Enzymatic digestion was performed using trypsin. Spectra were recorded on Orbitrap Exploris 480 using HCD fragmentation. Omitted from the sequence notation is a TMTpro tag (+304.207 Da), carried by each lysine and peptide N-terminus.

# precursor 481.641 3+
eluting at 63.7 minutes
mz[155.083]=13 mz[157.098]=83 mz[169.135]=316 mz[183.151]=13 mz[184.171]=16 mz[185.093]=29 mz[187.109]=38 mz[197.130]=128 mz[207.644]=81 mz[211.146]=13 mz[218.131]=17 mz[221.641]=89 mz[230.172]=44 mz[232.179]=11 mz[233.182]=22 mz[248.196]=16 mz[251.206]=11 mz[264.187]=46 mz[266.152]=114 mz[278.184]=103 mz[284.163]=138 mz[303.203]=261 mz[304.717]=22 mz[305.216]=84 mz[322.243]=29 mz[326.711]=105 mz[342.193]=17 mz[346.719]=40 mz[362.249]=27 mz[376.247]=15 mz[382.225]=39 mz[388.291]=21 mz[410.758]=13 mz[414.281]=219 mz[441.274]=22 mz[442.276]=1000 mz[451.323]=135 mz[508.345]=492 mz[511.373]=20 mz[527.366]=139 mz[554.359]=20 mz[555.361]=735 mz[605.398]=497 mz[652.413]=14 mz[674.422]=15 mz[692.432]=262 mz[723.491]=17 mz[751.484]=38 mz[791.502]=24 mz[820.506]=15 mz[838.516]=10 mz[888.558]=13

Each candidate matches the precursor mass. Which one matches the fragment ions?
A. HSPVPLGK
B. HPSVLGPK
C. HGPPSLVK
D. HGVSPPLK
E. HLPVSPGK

HLPVSPGK, choice E.

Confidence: 99%
Peak assignments:
* 451.323 = y1
* 508.345 = y2
* 605.398 = y3
* 303.203 = y3(2+)
* 692.432 = y4
* 346.719 = y4(2+)
* 791.502 = y5
* 888.558 = y6
* 442.276 = b1
* 221.641 = b1(2+)
* 555.361 = b2
* 278.184 = b2(2+)
* 652.413 = b3
* 326.711 = b3(2+)
* 751.484 = b4
* 376.247 = b4(2+)
* 838.516 = b5
* 674.422 = y4-H2O
* 820.506 = b5-H2O
* 410.758 = b5-H2O(2+)
* 414.281 = a1
* 527.366 = a2
* 723.491 = a4
* 155.083 = PG internal
* 157.098 = SP-CO internal
* 169.135 = PV-CO internal
* 183.151 = LP-CO internal
* 185.093 = SP internal
* 187.109 = VS internal
* 197.130 = PV internal
* 211.146 = LP internal
* 266.152 = PVS-H2O internal
* 284.163 = PVS internal
* 305.216 = tag ion